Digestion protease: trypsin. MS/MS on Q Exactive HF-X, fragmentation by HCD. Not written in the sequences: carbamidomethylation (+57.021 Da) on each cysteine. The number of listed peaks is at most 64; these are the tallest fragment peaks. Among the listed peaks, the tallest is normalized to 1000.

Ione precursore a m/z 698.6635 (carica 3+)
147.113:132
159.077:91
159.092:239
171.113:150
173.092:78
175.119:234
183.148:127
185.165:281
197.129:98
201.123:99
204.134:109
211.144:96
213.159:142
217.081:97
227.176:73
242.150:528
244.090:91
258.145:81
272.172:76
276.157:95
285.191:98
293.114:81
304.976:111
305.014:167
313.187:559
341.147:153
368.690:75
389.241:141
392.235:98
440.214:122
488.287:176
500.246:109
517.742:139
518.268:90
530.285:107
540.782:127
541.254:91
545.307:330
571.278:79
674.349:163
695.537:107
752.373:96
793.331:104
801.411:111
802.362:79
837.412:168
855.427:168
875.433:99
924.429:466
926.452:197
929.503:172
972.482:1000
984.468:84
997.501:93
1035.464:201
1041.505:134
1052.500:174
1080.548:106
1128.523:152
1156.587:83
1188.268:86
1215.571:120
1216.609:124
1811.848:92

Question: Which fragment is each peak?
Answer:
147.113	y1
185.165	a2
213.159	b2
488.287	y4
545.307	y5
674.349	y6
837.412	y7
984.468	y8
1035.464	b10-H2O
1041.505	y9
1128.523	y10
1215.571	y11

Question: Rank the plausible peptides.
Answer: VITASEDYSSGFYEGPPFK
Reliability: confident

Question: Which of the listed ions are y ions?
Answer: y1, y4, y5, y6, y7, y8, y9, y10 and y11.

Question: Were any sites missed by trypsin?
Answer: None.